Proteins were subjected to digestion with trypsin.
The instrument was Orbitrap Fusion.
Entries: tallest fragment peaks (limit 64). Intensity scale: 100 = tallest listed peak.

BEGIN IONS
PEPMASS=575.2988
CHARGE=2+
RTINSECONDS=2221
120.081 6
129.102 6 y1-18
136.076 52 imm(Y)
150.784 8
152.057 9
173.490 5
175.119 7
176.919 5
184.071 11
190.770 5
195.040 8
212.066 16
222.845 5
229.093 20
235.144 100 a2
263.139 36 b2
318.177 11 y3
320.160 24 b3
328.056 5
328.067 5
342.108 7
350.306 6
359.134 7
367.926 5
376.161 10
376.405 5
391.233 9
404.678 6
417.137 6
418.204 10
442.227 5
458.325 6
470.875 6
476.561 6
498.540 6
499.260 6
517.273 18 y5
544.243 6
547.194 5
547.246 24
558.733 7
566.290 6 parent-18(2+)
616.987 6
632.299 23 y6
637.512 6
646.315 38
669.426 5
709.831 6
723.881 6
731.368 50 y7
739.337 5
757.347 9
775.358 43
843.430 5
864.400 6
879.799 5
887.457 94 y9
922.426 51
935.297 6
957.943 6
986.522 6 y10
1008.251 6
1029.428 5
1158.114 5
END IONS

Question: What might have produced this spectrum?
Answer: YVGVVDAQNGK (99%)
Apparently also in the isolation window: NNFEVENER/2 at m/z 575.76, with y1 175.119, b2 229.093, b3 376.161, y3 418.204, y4 547.246, y5 646.315, y6 775.358, y7 922.426